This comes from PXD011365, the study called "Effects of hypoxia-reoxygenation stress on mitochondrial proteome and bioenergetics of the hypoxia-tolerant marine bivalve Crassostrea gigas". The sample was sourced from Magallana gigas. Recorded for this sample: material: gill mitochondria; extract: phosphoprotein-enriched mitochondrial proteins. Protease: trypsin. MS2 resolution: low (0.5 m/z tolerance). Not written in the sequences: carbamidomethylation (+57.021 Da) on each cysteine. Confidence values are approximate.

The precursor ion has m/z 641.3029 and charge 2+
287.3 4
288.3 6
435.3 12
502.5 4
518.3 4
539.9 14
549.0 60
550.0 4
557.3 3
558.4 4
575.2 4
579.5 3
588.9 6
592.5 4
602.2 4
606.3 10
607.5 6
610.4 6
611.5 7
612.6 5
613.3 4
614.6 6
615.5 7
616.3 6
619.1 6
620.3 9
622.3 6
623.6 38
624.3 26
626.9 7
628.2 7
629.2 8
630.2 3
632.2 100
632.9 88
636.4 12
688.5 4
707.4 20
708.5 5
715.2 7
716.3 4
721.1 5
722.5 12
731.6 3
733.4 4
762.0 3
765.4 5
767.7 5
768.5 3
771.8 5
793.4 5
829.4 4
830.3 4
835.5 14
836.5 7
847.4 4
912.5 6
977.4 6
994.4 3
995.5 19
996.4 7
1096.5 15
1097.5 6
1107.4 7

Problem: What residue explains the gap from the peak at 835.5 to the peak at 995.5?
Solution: The difference is 160.0, which corresponds to cysteine (C) with carbamidomethylation, residue mass 160.0.

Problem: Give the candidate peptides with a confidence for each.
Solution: GQTCQASNFLR
Confidence in the match: high, 99%
Alternative assignments: none found

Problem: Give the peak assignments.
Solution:
m/z 288.3: y2
m/z 435.3: y3
m/z 636.4: y5
m/z 707.4: y6
m/z 835.5: y7
m/z 995.5: y8
m/z 1096.5: y9
m/z 549.0: y9²⁺
m/z 287.3: b3
m/z 575.2: b5
m/z 733.4: b7
m/z 847.4: b8
m/z 994.4: b9
m/z 1107.4: b10
m/z 539.9: y9-H2O²⁺
m/z 557.3: b5-H2O
m/z 628.2: b6-H2O
m/z 629.2: b6-NH3
m/z 715.2: b7-H2O
m/z 830.3: b8-NH3
m/z 632.2: p-H2O²⁺
m/z 630.2: b6-NH3 iso1
m/z 708.5: y6 iso1
m/z 836.5: y7 iso1
m/z 996.4: y8 iso1
m/z 1097.5: y9 iso1

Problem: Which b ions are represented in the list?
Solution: b3, b5, b7, b8, b9 and b10.

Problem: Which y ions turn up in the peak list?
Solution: y2, y3, y5, y6, y7, y8 and y9.

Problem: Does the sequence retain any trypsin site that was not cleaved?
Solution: No site was missed.

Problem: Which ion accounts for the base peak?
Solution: The ion p-H2O²⁺ accounts for m/z 632.2: the whole peptide after loss of water.